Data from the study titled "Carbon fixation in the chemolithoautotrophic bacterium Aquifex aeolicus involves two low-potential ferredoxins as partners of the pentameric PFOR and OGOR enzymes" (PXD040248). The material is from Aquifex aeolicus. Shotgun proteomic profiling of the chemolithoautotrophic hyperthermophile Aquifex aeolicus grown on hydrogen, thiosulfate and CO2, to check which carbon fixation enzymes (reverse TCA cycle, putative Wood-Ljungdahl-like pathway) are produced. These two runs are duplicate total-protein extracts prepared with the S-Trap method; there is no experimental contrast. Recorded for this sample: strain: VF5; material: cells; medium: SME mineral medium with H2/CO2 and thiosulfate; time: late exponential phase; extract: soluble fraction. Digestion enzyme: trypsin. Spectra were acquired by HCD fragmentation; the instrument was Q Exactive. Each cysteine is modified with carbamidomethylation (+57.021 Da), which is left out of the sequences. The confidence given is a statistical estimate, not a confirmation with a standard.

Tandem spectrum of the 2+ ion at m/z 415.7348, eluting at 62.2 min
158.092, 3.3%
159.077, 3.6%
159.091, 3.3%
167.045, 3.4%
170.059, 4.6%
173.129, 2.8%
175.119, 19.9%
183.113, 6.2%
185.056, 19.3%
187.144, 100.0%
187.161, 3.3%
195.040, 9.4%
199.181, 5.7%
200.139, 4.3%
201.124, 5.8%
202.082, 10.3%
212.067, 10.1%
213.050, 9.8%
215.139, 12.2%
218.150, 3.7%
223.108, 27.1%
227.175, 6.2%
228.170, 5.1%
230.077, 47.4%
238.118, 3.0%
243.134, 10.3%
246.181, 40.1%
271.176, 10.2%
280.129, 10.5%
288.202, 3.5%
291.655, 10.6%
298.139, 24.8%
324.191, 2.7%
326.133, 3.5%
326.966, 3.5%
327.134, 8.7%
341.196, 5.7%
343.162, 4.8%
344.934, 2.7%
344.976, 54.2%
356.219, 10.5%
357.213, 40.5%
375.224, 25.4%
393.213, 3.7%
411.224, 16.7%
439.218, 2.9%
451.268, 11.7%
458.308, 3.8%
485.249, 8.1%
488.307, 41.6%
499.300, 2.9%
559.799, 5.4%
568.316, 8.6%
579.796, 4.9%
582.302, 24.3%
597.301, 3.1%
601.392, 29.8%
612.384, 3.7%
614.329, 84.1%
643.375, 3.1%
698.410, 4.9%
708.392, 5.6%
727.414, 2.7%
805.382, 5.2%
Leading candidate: DNLLEVK
Probability correct: 0.98
Other candidates: nothing close
PTMs: none | Chemical formula: C36H63N9O13 | Calculated mass: 829.4545 Da | Explained intensity: 33% | Cleavages seen: 4 of 6 | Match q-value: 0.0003 | Source protein: Phenylalanine--tRNA ligase beta subunit (pheT, O67620) | Order taken from the database: D1-N2, V6-K7
What each peak is:
  246.181 y2
  375.224 y3
  488.307 y4
  601.392 y5
  230.077 b2
  343.162 b3
  228.170 y2-H2O
  357.213 y3-H2O
  698.410 y6-NH3
  212.067 b2-H2O
  213.050 b2-NH3
  326.133 b3-NH3
  439.218 b4-NH3
  202.082 a2
  356.219 int LLE